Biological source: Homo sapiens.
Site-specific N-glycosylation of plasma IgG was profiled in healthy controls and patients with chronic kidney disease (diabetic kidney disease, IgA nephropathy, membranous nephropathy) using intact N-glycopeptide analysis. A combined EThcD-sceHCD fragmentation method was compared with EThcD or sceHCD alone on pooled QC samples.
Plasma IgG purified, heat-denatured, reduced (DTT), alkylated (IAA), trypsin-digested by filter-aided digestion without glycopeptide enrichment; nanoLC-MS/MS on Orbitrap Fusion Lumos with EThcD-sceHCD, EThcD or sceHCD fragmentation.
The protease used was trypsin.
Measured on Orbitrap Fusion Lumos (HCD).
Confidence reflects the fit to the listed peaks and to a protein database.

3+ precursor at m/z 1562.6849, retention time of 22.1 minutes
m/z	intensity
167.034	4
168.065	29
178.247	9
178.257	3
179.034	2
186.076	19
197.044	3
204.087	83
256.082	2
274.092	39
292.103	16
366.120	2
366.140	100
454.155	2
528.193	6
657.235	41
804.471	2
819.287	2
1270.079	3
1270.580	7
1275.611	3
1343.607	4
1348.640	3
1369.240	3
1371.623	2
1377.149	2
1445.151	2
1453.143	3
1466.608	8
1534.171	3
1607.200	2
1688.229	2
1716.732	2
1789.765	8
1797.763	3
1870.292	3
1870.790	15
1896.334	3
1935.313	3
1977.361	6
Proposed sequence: no confident match
Measured neutral mass: 4685.033 Da